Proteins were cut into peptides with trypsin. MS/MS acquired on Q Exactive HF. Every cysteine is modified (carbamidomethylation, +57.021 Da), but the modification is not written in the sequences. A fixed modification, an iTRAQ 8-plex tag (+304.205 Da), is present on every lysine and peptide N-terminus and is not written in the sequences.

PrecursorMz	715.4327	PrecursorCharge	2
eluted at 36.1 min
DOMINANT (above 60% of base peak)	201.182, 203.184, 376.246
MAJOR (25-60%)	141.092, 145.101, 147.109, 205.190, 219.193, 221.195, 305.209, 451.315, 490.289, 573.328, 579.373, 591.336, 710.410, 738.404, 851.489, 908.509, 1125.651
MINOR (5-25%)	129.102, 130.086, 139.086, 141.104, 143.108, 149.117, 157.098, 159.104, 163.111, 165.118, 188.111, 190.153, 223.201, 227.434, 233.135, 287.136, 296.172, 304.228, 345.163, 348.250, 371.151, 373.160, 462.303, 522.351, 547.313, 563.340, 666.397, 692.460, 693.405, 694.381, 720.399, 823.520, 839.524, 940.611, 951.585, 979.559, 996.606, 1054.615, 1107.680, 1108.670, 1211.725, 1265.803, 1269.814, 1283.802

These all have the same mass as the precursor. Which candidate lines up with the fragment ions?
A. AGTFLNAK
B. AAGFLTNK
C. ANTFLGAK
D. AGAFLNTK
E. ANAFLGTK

C, ANTFLGAK.

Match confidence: 99%
Peak annotations: 451.315 is y1, 522.351 is y2, 579.373 is y3, 692.460 is y4, 839.524 is y5, 1054.615 is y7, 376.246 is b1, 490.289 is b2, 591.336 is b3, 738.404 is b4, 851.489 is b5, 908.509 is b6, 573.328 is b3-H2O, 720.399 is b4-H2O, 348.250 is a1, 563.340 is a3, 710.410 is a4, 305.209 is intact tag